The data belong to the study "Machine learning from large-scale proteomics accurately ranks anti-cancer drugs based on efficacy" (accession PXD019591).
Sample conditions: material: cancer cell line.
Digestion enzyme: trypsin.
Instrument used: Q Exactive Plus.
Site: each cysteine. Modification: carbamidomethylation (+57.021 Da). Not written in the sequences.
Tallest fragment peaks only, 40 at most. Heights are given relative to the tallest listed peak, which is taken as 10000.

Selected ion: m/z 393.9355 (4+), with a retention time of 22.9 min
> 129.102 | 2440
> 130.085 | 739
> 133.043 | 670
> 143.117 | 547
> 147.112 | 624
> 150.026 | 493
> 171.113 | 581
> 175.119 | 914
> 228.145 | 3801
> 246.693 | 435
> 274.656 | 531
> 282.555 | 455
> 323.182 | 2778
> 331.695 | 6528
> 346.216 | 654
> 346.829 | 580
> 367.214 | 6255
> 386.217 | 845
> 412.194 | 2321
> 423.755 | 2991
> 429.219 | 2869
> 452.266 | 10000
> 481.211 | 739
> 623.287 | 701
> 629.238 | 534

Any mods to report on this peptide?
Yes. On the peptide: phosphorylation on S3.

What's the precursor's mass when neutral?
The neutral mass is 1571.713 Da, from (m/z − 1.00728) × 4.

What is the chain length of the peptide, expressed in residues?
13 residues in total.

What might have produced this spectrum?
RAS[Phospho]DCGLAPHRPR
P(correct): 99%

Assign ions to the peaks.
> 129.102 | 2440 ?
> 130.085 | 739 ?
> 133.043 | 670 imm. C(cam)
> 143.117 | 547 int(GL-CO)
> 147.112 | 624 ?
> 150.026 | 493 ?
> 171.113 | 581 int(GL)
> 175.119 | 914 y1
> 228.145 | 3801 b2
> 246.693 | 435 ?
> 274.656 | 531 y4-NH3^2+
> 282.555 | 455 ?
> 323.182 | 2778 y5-NH3^2+
> 331.695 | 6528 y5^2+
> 346.216 | 654 ?
> 346.829 | 580 ?
> 367.214 | 6255 y6^2+
> 386.217 | 845 ?
> 412.194 | 2321 b4-H3PO4
> 423.755 | 2991 y7^2+
> 429.219 | 2869 ?
> 452.266 | 10000 y8^2+
> 481.211 | 739 ?
> 623.287 | 701 ?
> 629.238 | 534 b6-H3PO4

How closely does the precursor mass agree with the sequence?
The error is -0.7 ppm relative to the theoretical m/z of 393.9358.

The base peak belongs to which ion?
You are looking at y8^2+ at m/z 452.266, which corresponds to the last 8 residues (GLAPHRPR), charge 2+.